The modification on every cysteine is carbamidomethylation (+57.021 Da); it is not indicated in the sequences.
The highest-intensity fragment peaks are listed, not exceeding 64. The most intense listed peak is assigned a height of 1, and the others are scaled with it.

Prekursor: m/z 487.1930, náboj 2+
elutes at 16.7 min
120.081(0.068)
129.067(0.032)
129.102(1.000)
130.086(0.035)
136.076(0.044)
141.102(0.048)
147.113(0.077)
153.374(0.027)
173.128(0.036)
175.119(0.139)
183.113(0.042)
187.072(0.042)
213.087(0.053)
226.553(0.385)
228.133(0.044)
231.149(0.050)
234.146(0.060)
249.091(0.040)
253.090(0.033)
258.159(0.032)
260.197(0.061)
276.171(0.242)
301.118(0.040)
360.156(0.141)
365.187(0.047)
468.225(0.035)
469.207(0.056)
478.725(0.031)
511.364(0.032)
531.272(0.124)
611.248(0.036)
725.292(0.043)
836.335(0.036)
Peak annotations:
- y1, 147.113
- y2, 234.146
- y3, 365.187
- y5, 611.248
- y6, 725.292
- b2, 249.091
- y1-H2O, 129.102
- y1-NH3, 130.086
Call: M[Oxidation]TNMDMSK - good, 90%
Modified residues: oxidation on M1
Calculated monoisotopic mass: 972.3715 Da
Error: -0.0 ppm
Organism: Fervidobacterium pennivorans
Cleavage: one end was not made by the enzyme
Residues the ladder does not order: M1-T2, M4-D5

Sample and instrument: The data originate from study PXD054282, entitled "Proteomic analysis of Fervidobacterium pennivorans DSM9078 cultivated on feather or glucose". Material from Fervidobacterium pennivorans DSM 9078 was analysed. Conditions of this sample: strain: DSM 9078; genome: CP003260. Cleaved with trypsin. The measurements were made on Orbitrap Exploris 480.